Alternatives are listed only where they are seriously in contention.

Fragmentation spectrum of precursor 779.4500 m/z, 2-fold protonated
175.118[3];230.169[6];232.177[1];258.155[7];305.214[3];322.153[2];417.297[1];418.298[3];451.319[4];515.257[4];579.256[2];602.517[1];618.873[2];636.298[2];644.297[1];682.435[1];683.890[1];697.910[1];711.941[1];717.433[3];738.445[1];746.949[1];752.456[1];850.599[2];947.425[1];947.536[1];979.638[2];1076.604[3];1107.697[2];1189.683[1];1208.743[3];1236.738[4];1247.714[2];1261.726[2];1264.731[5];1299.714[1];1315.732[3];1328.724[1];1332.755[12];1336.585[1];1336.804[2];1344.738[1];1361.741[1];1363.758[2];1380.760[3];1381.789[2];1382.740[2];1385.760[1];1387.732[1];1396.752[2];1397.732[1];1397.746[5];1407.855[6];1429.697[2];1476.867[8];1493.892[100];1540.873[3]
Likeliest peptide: [TMTpro]-LK[TMTpro]EQEM[Oxidation]R - good
PTMs: a TMTpro tag on the N-terminus, a TMTpro tag on K2 and oxidation on M6 | Monoisotopic mass: 1556.8842 Da | Cleavages seen: 6 of 6 | Neutral mass: 1556.885 Da | Order not fixed by the main ion series: none
Ion assignments:
ion	m/z
y2-CH4SO	258.16
b5	1236.74
y4-CH4SO	515.26
y1	175.12
b1	418.30
y6-CH4SO	1076.60
tag ion	305.21
a5	1208.74
b3	979.64
y2	322.15
b4	1107.70
y4	579.26
b5²⁺	618.87
b2	850.60
y5-CH4SO	644.30

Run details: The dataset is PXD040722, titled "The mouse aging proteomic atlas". Organism of origin: Mus musculus. Recorded for this sample: strain: C57BL/6J; genotype: wild type; mixed in run: ages 6, 15, 24 and 30 months. The digestion used trypsin. Acquisition instrument: Orbitrap Fusion Lumos.